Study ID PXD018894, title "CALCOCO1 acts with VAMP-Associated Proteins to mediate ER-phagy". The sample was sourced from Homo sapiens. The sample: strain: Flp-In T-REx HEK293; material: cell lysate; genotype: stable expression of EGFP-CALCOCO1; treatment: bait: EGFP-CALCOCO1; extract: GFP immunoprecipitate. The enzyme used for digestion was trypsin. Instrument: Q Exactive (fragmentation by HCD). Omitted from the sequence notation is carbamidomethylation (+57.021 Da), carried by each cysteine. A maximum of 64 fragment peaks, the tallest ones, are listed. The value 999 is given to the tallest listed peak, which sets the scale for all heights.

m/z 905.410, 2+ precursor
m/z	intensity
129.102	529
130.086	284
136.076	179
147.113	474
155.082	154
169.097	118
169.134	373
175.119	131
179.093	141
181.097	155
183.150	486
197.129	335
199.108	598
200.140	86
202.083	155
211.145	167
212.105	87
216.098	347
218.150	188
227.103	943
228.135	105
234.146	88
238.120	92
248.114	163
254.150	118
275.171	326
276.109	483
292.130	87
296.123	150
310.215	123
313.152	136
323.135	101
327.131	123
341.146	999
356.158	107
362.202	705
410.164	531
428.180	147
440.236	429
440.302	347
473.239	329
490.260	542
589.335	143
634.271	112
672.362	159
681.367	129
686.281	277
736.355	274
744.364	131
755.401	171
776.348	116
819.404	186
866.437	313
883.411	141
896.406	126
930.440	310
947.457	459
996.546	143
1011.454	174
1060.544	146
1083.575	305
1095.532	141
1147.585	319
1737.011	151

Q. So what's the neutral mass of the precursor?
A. 1808.805 Da, found by subtracting 1.00728 from the m/z and multiplying the difference by 2.

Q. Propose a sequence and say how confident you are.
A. {"[Gln->pyro-Glu]-QFPENSLQM[Oxidation]M[Oxidation]VQSGAK": "99%"}

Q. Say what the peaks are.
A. [(147.113, "y1"), (218.150, "y2"), (275.171, "y3"), (362.202, "y4"), (490.260, "y5"), (589.335, "y6"), (736.355, "y7"), (883.411, "y8"), (1011.454, "y9"), (776.348, "y14^2"), (356.158, "b3"), (686.281, "b6"), (129.102, "y1-H2O"), (130.086, "y1-NH3"), (200.140, "y2-H2O"), (473.239, "y5-NH3"), (672.362, "y7-CH4SO"), (819.404, "y8-CH4SO"), (947.457, "y9-CH4SO"), (1060.544, "y10-CH4SO"), (744.364, "y14-CH4SO^2"), (896.406, "p-H2O^2"), (216.098, "int SGA"), (323.135, "int PEN-H2O"), (341.146, "int PEN"), (428.180, "int PENS")]